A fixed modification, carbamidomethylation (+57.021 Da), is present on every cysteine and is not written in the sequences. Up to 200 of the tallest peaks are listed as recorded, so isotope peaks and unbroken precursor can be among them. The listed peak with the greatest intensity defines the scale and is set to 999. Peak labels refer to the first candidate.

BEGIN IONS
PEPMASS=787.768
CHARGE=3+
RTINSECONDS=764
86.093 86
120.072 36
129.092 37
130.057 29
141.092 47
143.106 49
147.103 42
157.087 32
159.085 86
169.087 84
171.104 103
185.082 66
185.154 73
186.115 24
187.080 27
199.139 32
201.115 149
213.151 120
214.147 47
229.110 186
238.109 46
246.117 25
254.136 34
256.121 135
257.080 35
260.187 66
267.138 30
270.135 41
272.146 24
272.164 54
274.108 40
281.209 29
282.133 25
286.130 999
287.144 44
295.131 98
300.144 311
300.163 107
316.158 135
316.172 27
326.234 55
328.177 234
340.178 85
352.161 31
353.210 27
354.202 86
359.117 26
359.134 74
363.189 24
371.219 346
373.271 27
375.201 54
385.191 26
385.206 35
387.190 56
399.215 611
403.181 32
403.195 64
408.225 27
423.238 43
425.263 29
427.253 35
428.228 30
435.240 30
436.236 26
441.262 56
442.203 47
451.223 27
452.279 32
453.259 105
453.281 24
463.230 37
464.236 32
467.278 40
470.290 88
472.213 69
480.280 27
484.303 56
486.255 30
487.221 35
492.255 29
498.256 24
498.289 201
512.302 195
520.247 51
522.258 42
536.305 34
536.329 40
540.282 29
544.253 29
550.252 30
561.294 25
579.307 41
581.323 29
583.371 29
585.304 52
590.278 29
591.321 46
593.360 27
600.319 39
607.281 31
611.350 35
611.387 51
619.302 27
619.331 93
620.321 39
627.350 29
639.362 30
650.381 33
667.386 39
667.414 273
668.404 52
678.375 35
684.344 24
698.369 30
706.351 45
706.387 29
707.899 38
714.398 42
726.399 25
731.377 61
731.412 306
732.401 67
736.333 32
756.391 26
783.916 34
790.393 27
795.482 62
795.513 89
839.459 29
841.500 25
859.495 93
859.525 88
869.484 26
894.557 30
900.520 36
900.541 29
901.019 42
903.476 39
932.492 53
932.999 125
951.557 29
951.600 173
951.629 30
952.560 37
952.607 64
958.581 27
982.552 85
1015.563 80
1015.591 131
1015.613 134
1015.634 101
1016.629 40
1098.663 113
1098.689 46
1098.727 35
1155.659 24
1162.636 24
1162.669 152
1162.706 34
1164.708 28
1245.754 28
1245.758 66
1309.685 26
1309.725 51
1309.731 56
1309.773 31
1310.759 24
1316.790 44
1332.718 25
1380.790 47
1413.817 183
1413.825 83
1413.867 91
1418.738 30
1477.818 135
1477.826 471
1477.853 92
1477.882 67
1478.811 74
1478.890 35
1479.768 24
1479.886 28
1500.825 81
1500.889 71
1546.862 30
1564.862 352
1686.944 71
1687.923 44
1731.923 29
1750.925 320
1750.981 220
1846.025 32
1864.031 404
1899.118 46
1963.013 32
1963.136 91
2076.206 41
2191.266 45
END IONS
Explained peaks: 480.280 is b(5)-H2O, 498.289 is b(5), 585.304 is int. PNM(ox)II, 593.360 is b(6)-H2O, 611.387 is b(6), 667.414 is y(6)-CH4SO, 714.398 is y(6)-NH3, 731.412 is y(6), 795.513 is y(7)-CH4SO, 859.495 is y(7), 951.600 is y(9)-CH4SO, 952.607 is y(9)-CH4SO 13C, 958.581 is y(8), 1015.591 is y(9), 1098.663 is y(10)-CH4SO, 1162.669 is y(10), 1309.731 is y(11), 1380.790 is y(12), 1413.825 is y(13)-CH4SO, 1477.826 is y(13), 1546.862 is y(14)-H2O, 1564.862 is y(14), 1686.944 is y(15)-CH4SO, 1750.925 is y(15), 1846.025 is y(16)-H2O, 1864.031 is y(16), 2076.206 is y(18)
Putative peptide: VADLVLWSPAFFGVKPNM(ox)IIK, probability 99%
Modifications: oxidation on M18
Formula: C114H177N25O27S
Backbone bonds with an ion: 12 of 20
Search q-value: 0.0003
Neutral mass: 2360.282 Da
Order taken from the database: V1-D3, L4-V5, P16-K21

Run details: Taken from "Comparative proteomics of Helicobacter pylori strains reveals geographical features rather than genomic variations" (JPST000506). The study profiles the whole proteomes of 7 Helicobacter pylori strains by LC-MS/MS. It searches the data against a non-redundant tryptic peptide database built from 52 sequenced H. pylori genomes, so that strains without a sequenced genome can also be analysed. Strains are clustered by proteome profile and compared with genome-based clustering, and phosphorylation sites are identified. The sample: organism: Helicobacter pylori. Protease used: trypsin.